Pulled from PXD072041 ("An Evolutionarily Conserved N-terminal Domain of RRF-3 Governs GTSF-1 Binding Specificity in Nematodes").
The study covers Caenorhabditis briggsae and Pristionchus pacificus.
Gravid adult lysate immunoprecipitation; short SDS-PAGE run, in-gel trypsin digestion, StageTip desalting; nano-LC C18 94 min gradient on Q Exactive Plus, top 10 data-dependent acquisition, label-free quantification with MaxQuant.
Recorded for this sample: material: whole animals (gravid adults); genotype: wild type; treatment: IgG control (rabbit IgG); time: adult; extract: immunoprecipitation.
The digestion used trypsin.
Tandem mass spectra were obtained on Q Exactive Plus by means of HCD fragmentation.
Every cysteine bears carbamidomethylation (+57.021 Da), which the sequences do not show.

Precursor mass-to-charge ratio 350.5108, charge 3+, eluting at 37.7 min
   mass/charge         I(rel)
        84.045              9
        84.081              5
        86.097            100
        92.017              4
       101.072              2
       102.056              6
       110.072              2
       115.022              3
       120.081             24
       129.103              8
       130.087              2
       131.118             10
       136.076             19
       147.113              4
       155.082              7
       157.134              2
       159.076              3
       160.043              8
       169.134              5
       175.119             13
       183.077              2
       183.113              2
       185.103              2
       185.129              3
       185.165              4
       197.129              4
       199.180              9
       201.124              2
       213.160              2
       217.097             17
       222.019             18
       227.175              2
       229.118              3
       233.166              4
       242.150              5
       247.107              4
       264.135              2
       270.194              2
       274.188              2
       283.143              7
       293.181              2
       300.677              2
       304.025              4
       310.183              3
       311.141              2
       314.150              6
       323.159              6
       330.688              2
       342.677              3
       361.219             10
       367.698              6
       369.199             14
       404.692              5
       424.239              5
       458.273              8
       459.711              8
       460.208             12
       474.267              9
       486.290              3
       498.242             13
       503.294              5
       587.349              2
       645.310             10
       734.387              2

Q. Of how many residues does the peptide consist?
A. A total of 8 residues.

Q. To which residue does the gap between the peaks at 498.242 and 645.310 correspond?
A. The residue matching the gap of 147.068 is phenylalanine (F), residue mass 147.068.

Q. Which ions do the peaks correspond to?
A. imm E-H2O 84.045, imm L/I 86.097, imm Q 101.072, imm E 102.056, imm H 110.072, imm F 120.081, imm Y 136.076, y1 175.119, y3++ 185.103, b2 242.150, YF-CO internal 283.143, YF internal 311.141, y5-H2O++ 314.150, y5++ 323.159, y3 369.199, y6++ 404.692, y7-H2O++ 459.711, y7-NH3++ 460.208, y4 498.242, y5 645.310

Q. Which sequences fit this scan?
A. {"LQYFEGHR": "almost certain"}

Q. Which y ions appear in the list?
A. y1, y3, y4, y5 and y6.